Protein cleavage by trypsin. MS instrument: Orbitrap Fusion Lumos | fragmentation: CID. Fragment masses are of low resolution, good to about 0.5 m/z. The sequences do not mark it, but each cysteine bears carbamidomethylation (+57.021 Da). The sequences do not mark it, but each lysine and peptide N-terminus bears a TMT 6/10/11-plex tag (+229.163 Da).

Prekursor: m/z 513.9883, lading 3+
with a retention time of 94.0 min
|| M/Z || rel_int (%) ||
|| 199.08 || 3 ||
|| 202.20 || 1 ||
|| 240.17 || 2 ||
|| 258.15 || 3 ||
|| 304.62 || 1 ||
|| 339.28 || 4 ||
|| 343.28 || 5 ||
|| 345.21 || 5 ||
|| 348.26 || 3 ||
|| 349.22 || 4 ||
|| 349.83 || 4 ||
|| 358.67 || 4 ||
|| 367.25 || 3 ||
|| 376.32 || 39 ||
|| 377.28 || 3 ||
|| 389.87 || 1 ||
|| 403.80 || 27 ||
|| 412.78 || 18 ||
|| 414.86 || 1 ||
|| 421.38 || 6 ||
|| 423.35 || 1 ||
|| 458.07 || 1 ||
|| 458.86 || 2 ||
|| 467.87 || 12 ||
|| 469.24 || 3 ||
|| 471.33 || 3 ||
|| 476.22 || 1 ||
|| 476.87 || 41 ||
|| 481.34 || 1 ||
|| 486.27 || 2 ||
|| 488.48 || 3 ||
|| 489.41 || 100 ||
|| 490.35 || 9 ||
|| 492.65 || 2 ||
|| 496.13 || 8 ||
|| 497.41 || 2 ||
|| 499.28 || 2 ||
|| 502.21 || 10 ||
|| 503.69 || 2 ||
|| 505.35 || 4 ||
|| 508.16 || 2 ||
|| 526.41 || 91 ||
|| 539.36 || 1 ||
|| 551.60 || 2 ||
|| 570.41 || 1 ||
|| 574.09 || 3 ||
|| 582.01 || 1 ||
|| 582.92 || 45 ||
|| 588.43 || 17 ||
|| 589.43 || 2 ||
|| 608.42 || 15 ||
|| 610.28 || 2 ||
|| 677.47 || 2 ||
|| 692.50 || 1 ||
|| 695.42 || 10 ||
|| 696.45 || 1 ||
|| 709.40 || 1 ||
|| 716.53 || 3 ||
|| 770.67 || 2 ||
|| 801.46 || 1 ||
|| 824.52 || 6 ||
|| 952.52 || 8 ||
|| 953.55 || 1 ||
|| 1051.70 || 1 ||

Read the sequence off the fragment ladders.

For precursor m/z 513.9883 and charge 3+: neutral mass 1538.943 Da.

y ions read from the C-terminal end; the starting point is water plus a proton (19.018):
y1 376.32: +357.30 = K(+229.16)
y2 489.41: +113.09 = L/I
y3 588.43: +99.02 = V
y4 716.53: +128.10 = Q
Mass difference, last y ion to MH+: 823.42 = a stretch that the mass alone does not identify

Reading from the N-terminal end, the b series starts at a proton (1.007):
b1 343.28: +342.27 = L/I with the terminal +229.16
b(n) 608.42: +265.14 = tentatively H + Q, order unknown
b(n) 695.42: +87.00 = S
b(n) 824.52: +129.10 = E
b(n) 952.52: +128.00 = Q
Spacing between the final b ion and MH+ minus water: 569.42 = a stretch that the mass alone does not identify

From these steps alone: L[265.14]SEQVLK. L stands for leucine or isoleucine, which have the same mass.

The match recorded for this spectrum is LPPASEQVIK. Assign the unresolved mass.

- PPA: calculated 265.143, observed 265.14
Calculated mass 1538.944 Da; observed 1538.943 Da.

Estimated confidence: high
Identified fragments: 489.41: y2; 526.41: b8++; 582.92: b9++; 476.87: b7++; 376.32: y1; 403.80: b6-H2O++; 412.78: b6++; 588.43: y3; 608.42: b4; 467.87: b7-H2O++; 695.42: b5; 502.21: y7++; 490.35: y2 isotope; 952.52: b7; 824.52: b6; 343.28: b1; 339.28: b5-H2O++; 348.26: b5++; 471.33: y2-H2O; 377.28: y1 isotope; 716.53: y4; 677.47: b5-H2O; 589.43: y3 isotope; 953.55: b7 isotope; 696.45: b5 isotope